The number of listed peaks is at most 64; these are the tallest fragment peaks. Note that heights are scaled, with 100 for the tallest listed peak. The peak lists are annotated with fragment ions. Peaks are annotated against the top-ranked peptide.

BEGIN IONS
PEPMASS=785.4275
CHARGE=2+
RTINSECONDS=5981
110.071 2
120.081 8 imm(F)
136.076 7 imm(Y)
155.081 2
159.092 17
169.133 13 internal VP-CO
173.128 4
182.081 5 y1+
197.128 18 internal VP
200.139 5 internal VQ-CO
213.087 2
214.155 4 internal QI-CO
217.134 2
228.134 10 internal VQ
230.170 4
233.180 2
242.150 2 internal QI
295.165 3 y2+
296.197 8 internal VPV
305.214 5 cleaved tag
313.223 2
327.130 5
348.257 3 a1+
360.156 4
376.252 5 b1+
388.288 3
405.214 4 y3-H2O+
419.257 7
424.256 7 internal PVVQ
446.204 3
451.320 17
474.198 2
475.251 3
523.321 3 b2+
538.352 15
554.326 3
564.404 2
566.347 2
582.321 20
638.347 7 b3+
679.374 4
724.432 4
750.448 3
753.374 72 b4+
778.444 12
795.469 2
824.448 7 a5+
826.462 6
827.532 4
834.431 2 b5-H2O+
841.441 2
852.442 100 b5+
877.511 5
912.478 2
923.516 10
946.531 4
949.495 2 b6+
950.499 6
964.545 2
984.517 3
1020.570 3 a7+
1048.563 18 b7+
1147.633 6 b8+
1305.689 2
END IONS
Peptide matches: {"[+304.2071]-AFDDVPVVQIY": "near certain, 99%"}
Theoretical neutral mass: 1568.8411 Da
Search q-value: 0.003
Neutral mass: 1568.840 Da
Peptide ends: one end was not made by the enzyme
Order taken from the database: none

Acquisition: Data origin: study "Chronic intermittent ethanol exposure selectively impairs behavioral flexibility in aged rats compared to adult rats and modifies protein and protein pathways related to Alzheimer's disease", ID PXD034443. Sample source (organism): Rattus norvegicus. Conditions of this sample: material: hippocampus; time: young adult (8 weeks old at start); tmt mix: ethanol gavage and water gavage rats; fraction: 22. Proteolysis was carried out with trypsin. Mass spectrometer used: Q Exactive HF.